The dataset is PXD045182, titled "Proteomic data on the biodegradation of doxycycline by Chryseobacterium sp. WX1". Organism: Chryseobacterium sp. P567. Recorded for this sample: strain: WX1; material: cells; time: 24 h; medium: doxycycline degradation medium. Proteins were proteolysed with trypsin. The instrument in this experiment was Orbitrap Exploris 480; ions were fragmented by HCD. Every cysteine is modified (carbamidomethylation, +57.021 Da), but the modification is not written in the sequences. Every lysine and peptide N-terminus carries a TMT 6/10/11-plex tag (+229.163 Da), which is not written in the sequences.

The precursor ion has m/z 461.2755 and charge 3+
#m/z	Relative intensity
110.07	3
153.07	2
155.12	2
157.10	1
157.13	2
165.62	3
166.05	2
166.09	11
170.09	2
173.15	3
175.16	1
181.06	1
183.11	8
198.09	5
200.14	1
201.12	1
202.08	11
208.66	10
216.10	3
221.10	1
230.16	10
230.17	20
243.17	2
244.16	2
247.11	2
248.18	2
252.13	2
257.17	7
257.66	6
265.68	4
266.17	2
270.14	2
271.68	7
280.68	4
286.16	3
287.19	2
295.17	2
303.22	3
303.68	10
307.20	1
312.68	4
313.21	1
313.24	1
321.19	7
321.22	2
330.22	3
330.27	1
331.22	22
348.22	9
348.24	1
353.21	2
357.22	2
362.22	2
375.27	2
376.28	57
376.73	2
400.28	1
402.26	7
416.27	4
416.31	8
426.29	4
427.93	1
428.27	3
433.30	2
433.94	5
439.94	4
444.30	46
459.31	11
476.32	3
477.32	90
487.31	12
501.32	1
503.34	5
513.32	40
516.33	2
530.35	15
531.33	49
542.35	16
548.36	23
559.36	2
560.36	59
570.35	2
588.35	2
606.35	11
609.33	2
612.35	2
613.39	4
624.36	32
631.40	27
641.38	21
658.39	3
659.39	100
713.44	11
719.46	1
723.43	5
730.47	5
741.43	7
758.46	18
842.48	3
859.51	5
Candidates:
* TISQVM[Oxidation]TK - secure
Mods: oxidation on M6
Elemental formula: C54[13C]8H110N12[15N]2O18S
Monoisotopic mass: 1380.8052 Da
Share of listed intensity explained: 73%
Source protein: CBS domain-containing protein (EU348_01205, A0A411DHM5)
Position in protein: 84-91
Observed mass: 1380.805 Da
Order not fixed by the main ion series: none
Labelled peaks: y1 at 376.28 | y2 at 477.32 | y3 at 624.36 | y3^2+ at 312.68 | y4 at 723.43 | y4^2+ at 362.22 | b1 at 331.22 | b2 at 444.30 | b3 at 531.33 | b4 at 659.39 | b5 at 758.46 | y2-18 at 459.31 | y2-18^2+ at 230.16 | y3-64 at 560.36 | y3-18 at 606.35 | y3-64^2+ at 280.68 | y3-18^2+ at 303.68 | y4-64^2+ at 330.22 | y4-18^2+ at 353.21 | b2-18 at 426.29 | b3-18 at 513.32 | b4-18 at 641.38 | b5-17 at 741.43 | a1 at 303.22 | a2 at 416.31 | a3 at 503.34 | a4 at 631.40 | a5 at 730.47 | prec-64^3+ at 439.94 | int. IS-18 at 183.11 | int. SQ-18 at 198.09 | int. IS at 201.12 | int. SQ at 216.10 | int. VM[Oxidation] at 247.11 | cleaved tag at 230.17